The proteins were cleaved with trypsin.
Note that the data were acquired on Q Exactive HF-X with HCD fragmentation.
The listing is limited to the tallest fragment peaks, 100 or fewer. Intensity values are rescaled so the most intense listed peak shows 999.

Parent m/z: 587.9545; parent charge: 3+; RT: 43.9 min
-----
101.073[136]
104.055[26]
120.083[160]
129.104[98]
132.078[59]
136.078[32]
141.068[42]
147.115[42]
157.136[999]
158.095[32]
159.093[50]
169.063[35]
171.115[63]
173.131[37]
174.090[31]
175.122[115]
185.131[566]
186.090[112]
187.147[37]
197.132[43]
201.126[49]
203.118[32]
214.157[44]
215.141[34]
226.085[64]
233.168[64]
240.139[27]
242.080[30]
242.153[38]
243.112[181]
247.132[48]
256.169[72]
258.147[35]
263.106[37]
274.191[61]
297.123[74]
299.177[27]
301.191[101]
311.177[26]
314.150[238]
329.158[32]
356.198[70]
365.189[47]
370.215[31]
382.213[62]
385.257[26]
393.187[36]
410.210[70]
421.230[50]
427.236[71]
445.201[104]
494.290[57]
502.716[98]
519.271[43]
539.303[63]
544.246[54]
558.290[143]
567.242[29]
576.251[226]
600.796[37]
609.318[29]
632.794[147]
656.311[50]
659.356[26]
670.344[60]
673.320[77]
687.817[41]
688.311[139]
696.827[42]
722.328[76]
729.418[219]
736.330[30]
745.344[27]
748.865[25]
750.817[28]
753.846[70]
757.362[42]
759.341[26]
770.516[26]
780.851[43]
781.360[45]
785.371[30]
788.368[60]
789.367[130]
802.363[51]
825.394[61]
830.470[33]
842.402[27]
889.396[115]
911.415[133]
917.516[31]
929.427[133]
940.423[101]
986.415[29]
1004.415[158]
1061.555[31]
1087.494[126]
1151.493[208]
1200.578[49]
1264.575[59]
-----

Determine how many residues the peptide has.
Peptide length = 15 residues.

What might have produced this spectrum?
ALANQLFDSEDHM(+15.99)VR 99%

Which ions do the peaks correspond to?
157.136 = a2, 185.131 = b2, 314.150 = int(ANQ), 576.251 = y9++, 1151.493 = y9, 243.112 = int(NQ), 120.083 = F immonium, 632.794 = y10++, 558.290 = y4, 688.311 = y11-NH3++, 101.073 = Q immonium, 789.367 = y13++, 1087.494 = y9-CH4SO, 889.396 = y7, 175.122 = y1, 186.090 = int(AN), 445.201 = y7++, 940.423 = y8-CH4SO, 502.716 = y8++, 673.320 = y5, 256.169 = b3, 427.236 = int(LANQ), 753.846 = y12++, 356.198 = int(NQL), 825.394 = y7-CH4SO, 274.191 = y2, 1264.575 = y10, 494.290 = y4-CH4SO, 802.363 = y6, 421.230 = y3, 1200.578 = y10-CH4SO, 781.360 = y13-NH3++ isotope, 214.157 = int(QL-CO), 780.851 = y13-NH3++, 757.362 = y13-CH4SO++, 696.827 = y11++, 687.817 = y11-H2O++, 242.153 = int(QL), 600.796 = y10-CH4SO++, 263.106 = int(FD), 158.095 = y1-NH3, 370.215 = b4, 785.371 = b14-H2O++, 567.242 = y9-H2O++, 986.415 = y8-H2O, 609.318 = y5-CH4SO, 299.177 = int(LAN), 104.055 = M immonium

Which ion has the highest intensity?
m/z 157.136 = a2; the first 2 residues (AL), charge 1+, minus CO.

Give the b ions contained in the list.
b2, b3 and b4.

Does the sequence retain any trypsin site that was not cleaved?
Zero missed sites.

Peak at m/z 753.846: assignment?
For m/z 753.846, the assignment is y12++: the last 12 residues (NQLFDSEDHMVR), charge 2+.